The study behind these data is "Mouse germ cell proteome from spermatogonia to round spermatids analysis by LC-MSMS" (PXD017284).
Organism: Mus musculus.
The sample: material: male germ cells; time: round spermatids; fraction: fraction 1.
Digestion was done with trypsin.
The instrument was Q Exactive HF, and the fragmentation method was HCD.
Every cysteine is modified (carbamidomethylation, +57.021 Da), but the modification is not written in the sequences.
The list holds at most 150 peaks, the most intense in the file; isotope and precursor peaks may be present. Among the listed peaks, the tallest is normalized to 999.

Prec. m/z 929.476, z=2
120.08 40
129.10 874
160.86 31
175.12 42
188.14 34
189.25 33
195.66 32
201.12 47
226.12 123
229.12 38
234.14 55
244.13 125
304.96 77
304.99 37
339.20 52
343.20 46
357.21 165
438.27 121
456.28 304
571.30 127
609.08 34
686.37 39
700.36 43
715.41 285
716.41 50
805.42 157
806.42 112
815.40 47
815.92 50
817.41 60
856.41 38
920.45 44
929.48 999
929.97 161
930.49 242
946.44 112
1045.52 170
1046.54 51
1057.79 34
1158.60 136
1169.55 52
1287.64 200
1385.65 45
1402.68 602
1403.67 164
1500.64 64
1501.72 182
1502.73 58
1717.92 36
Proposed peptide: IDKVN[+0.9840]EIVETNRPDSK (confidence 99%)
Modified residues: deamidation on N5 | Chemical formula: C78H132N22O30 | Explained intensity: 70% | Species: Mus musculus | Observed mass: 1856.937 Da | Residues the ladder does not order: I1-D2, T10-D14
Peaks accounted for: 129.10 [y(1)-H2O] | 201.12 [a(2)] | 229.12 [b(2)] | 234.14 [y(2)] | 244.13 [internal DK] | 339.20 [b(3)-H2O] | 343.20 [internal DKV] | 357.21 [b(3)] | 438.27 [b(4)-H2O] | 456.28 [b(4)] | 571.30 [b(5)] | 700.36 [b(6)] | 817.41 [y(7)] | 856.41 [b(15)(2+)] | 920.45 [prec-H2O(2+)] | 929.48 [prec(2+)] | 946.44 [y(8)] | 1045.52 [y(9)] | 1158.60 [y(10)] | 1287.64 [y(11)] | 1385.65 [y(12)-NH3] | 1402.68 [y(12)] | 1501.72 [y(13)] | 1502.73 [y(13) isotope]